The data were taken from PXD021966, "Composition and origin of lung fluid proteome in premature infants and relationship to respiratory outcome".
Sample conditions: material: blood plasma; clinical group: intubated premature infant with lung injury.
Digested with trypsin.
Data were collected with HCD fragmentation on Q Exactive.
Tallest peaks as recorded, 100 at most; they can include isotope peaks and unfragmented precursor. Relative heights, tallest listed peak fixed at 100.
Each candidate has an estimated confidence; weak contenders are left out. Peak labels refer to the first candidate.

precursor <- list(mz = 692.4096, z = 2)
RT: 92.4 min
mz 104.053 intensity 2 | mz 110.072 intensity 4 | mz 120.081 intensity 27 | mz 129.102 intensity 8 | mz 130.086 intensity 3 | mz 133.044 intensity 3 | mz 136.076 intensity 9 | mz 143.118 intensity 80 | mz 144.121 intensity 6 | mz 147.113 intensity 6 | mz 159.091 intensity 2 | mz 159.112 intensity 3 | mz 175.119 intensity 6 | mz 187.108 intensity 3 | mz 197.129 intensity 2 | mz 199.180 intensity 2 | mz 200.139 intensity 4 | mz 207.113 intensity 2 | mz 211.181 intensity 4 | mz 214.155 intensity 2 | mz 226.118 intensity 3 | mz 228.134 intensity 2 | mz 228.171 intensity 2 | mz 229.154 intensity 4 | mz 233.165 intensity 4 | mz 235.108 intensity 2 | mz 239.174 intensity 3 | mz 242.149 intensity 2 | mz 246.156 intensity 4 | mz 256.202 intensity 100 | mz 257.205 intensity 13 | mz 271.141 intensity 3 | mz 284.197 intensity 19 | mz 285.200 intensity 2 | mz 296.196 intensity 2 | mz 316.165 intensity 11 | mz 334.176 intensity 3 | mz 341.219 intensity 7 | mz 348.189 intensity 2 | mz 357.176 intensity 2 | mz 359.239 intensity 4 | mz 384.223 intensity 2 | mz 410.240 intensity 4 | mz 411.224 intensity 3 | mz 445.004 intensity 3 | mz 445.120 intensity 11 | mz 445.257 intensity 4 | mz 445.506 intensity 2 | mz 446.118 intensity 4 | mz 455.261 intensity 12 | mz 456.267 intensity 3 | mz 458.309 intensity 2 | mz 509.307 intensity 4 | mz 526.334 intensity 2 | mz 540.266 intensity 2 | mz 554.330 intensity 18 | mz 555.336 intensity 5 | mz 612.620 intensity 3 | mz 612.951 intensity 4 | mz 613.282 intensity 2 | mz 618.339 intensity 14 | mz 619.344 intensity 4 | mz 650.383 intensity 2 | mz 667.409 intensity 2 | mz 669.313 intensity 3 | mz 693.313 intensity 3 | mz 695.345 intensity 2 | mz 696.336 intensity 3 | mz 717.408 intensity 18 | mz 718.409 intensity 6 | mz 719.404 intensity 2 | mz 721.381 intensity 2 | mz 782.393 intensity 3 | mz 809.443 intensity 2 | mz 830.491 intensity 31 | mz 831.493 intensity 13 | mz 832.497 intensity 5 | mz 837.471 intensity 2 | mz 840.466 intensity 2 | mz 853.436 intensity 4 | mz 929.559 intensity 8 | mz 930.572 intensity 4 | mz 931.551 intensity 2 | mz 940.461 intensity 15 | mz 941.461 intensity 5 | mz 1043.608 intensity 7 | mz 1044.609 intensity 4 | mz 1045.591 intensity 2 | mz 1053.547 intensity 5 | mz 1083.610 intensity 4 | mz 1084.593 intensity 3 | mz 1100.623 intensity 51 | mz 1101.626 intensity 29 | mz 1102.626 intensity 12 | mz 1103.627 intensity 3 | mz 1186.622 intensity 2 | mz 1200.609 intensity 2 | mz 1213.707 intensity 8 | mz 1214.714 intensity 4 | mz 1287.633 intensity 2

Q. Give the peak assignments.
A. imm(C(cam)) (133.044), a1 (143.118), a1 iso1 (144.121), y1 (175.119), y2 (246.156), a2 (256.202), a2 iso1 (257.205), GNV internal (271.141), b2 (284.197), b2 iso1 (285.200), b3 (341.219), y3 (359.239), LGNV internal (384.223), b4 (455.261), b4 iso1 (456.267), y4 (458.309), a5 (526.334), b5 (554.330), b5 iso1 (555.336), y5 (618.339), y5 iso1 (619.344), b6-NH3 (650.383), b6 (667.409), y6 (717.408), y6 iso1 (718.409), y7 (830.491), y7 iso1 (831.493), y7 iso2 (832.497), y8 (929.559), y9 (1043.608), y9 iso1 (1044.609), y10 (1100.623), y10 iso1 (1101.626), y10 iso2 (1102.626), y10 iso3 (1103.627), y11 (1213.707), y11 iso1 (1214.714)

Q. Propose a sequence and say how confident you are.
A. (+57.02)-LLGNVLVC(+57.02)VLAR [fairly high, 85%] or another sequence or form [very low, 15%]

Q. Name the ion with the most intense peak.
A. The peak at m/z 256.202 is a2: the first 2 residues (LL), charge 1+, minus CO.